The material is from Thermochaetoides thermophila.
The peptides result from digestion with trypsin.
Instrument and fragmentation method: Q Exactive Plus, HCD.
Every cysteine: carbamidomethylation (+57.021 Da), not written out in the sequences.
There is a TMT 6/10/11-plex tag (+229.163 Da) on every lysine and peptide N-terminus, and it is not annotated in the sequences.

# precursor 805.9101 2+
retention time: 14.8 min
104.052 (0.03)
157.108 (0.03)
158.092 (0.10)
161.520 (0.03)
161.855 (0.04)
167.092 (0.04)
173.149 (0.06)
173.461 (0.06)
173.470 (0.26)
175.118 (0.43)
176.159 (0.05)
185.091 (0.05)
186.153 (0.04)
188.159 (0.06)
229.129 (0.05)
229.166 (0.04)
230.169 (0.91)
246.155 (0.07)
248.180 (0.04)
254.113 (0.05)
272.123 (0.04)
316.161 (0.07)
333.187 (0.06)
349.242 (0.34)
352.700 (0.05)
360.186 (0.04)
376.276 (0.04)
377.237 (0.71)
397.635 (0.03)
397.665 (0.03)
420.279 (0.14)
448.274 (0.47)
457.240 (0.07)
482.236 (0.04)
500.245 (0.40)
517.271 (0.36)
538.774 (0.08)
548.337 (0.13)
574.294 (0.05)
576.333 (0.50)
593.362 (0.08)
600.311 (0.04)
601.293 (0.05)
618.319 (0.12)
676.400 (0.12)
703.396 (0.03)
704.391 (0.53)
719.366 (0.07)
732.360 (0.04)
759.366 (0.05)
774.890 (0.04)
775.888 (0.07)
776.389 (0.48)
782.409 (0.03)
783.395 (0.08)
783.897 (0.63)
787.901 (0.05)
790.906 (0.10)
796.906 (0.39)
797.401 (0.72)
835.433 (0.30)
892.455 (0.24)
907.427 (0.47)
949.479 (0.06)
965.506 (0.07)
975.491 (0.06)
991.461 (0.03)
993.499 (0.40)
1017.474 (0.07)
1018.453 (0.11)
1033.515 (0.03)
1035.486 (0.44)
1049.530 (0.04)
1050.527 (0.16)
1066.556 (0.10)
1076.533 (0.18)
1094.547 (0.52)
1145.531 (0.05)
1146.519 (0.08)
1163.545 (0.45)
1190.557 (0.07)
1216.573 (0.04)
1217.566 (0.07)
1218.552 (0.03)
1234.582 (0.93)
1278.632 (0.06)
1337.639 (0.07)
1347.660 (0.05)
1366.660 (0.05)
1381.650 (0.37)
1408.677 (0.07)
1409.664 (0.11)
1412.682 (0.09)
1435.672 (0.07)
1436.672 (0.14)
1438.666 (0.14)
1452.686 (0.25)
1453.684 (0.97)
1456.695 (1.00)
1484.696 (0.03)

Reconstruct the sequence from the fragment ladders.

The precursor appears at m/z 805.9101 with charge 2+; its neutral mass is 1609.806 Da.

y-ion series, C-terminus onward, starting at 19.018 (water plus a proton):
y1 175.118: +156.100 = R
y2 246.155: +71.037 = A
y3 333.187: +87.032 = S
y5 517.271: +184.084 = a gap that fits P + S (order open)
y6 618.319: +101.048 = T
y7 719.366: +101.047 = T
y8 776.389: +57.023 = G
y9 907.427: +131.038 = M
y10 1035.486: +128.059 = Q
y11 1163.545: +128.059 = Q
y12 1234.582: +71.037 = A
Going from the last y ion to the whole peptide (MH+): 376.23 = F with the terminal +229.16

b ions, from the N-terminus, starting at a proton (1.007):
b1 377.237: +376.230 = F with the terminal +229.16
b2 448.274: +71.037 = A
b3 576.333: +128.059 = Q
b4 704.391: +128.058 = Q
b5 835.433: +131.042 = M
b6 892.455: +57.022 = G
b7 993.499: +101.044 = T
b8 1094.547: +101.048 = T
b10 1278.632: +184.085 = a gap that fits P + S (order open)
Taking water and the last b ion from MH+ leaves 314.17 = an open gap

Together the steps give FAQQMGTT[184.085]SAR, with each open stretch written as its mass.

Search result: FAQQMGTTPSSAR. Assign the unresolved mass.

PS accounts for the 184.085 gap (calc. 184.085).
Peptide mass: 1609.809 Da (calculated).

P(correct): 0.99
Assignments: 175.118 y1, 246.155 y2, 333.187 y3, 517.271 y5, 618.319 y6, 719.366 y7, 360.186 y7++, 776.389 y8, 907.427 y9, 1035.486 y10, 1163.545 y11, 1234.582 y12, 377.237 b1, 448.274 b2, 576.333 b3, 704.391 b4, 835.433 b5, 892.455 b6, 993.499 b7, 1094.547 b8, 1278.632 b10, 157.108 y1-H2O, 158.092 y1-NH3, 229.129 y2-NH3, 316.161 y3-NH3, 500.245 y5-NH3, 600.311 y6-H2O, 601.293 y6-NH3, 759.366 y8-NH3, 1017.474 y10-H2O, 1018.453 y10-NH3, 1145.531 y11-H2O, 1146.519 y11-NH3, 1216.573 y12-H2O, 1217.566 y12-NH3, 975.491 b7-H2O, 1076.533 b8-H2O, 1347.660 b11-H2O, 349.242 a1, 420.279 a2, 548.337 a3, 676.400 a4, 965.506 a7, 1066.556 a8, 796.906 precursor-H2O++, 797.401 precursor-NH3++, 185.091 PS internal, 254.113 PSS-H2O internal, 272.123 PSS internal, 104.052 M immonium, 230.169 tag ion